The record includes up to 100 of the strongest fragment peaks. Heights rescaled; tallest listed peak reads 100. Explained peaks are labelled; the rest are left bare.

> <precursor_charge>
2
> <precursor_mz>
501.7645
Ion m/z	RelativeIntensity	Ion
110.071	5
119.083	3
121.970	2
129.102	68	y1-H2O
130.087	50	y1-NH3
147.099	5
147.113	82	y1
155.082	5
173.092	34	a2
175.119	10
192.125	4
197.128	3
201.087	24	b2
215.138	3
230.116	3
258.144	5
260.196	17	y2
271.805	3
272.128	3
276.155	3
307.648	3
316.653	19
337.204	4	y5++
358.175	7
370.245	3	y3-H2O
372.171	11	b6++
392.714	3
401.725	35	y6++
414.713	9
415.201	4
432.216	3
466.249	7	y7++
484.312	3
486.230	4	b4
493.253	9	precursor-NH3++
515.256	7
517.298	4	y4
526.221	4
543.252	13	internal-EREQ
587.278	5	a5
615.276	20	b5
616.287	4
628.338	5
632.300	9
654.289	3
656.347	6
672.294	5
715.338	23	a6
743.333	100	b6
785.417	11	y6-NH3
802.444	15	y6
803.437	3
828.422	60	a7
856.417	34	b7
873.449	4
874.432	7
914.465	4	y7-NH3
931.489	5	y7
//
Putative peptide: AEEREQIK
Chance of being right: 0.99
Also possible: -
Modifications: none | Chemical formula: C41H71N13O16 | Calculated monoisotopic mass: 1001.5142 Da | Precursor mass error: +0.3 ppm | Matched intensity: 79% | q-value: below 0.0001 | Precursor neutral mass: 1001.514 Da | Order not fixed by the main ion series: none

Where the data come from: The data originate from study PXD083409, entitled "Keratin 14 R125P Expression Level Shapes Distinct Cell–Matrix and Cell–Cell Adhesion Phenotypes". The analysed material came from Homo sapiens. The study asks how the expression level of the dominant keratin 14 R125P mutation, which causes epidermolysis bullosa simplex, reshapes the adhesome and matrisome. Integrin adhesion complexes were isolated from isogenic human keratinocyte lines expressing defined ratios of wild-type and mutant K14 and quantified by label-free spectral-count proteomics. Enzymatic digestion was performed using trypsin. Instrument = Q Exactive HF.